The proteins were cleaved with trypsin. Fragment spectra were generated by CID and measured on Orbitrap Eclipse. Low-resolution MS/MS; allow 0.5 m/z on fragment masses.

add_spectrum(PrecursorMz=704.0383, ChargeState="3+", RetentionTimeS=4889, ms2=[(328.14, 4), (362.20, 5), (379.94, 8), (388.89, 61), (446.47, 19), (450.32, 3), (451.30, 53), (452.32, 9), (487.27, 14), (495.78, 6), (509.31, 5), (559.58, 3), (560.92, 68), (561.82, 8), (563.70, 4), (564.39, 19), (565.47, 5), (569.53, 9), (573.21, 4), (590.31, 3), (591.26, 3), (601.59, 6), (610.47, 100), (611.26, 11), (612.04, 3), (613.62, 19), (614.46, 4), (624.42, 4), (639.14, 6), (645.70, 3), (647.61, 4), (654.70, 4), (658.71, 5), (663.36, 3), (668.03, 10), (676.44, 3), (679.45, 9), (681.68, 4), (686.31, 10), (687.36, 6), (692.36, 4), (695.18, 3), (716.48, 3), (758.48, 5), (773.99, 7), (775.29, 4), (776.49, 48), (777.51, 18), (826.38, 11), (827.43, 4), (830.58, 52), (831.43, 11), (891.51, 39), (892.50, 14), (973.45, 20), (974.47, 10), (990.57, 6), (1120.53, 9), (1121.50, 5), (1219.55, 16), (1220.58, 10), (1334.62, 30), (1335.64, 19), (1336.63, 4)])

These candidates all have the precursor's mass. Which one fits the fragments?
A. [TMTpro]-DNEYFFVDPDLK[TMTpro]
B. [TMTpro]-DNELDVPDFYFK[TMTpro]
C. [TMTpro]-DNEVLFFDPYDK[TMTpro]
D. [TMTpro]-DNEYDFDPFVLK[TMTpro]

Final answer: A, [TMTpro]-DNEYFFVDPDLK[TMTpro].

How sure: almost certain
Fragment annotation: 388.89 is y4++, 446.47 is y5++, 451.30 is y1, 452.32 is y1 isotope, 495.78 is y6++, 560.92 is b6++, 564.39 is y2, 565.47 is y2 isotope, 569.53 is y7++, 610.47 is b7++, 663.36 is b3, 668.03 is b8++, 679.45 is y3, 716.48 is b9++, 758.48 is y4-H2O, 773.99 is b10++, 776.49 is y4, 777.51 is y4 isotope, 826.38 is b4, 827.43 is b4 isotope, 830.58 is b11++, 891.51 is y5, 892.50 is y5 isotope, 973.45 is b5, 974.47 is b5 isotope, 990.57 is y6, 1120.53 is b6, 1121.50 is b6 isotope, 1219.55 is b7, 1220.58 is b7 isotope, 1334.62 is b8, 1335.64 is b8 isotope